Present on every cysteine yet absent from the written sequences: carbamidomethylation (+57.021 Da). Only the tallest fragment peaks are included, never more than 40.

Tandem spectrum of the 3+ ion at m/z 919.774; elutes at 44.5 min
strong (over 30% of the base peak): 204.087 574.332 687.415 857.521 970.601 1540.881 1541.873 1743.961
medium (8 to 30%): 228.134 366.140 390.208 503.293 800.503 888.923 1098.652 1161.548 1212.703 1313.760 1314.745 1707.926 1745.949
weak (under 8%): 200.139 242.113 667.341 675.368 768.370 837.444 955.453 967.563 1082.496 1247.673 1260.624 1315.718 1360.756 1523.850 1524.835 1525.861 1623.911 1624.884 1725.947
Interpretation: N[Glycan:HexNAc2Hex5]LTNQLGLLAINTR, 0.90
Modifications: an N-glycan of composition HexNAc2Hex5 on N1
Molecular formula: C112H193N23O56
Calculated monoisotopic mass: 2756.2962 Da
Matched intensity: 81%
Backbone bonds with an ion: 10 of 13
Protein's organism: Mus musculus
Order not shown by the fragments: N1-L2, N12-R14
Annotation: {"a2": 200.14, "HexNAc": 204.09, "b2": 228.13, "HexHexNAc": 366.14, "y3": 390.21, "y4": 503.29, "y5": 574.33, "b6-17": 667.34, "y6": 687.42, "y7": 800.50, "b8-17": 837.44, "y8": 857.52, "b9": 967.56, "y9": 970.60, "y10": 1098.65, "y11": 1212.70, "y12": 1313.76, "Y0": 1540.88, "Y0 13C": 1541.87, "Y1": 1743.96}

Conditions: The analysed material came from Mus musculus. Conditions of this sample: strain: C57BL/6; material: knee joint cartilage; health: osteoarthritis (anterior cruciate ligament transection). Cleavage enzyme: trypsin. MS used: Q Exactive HF.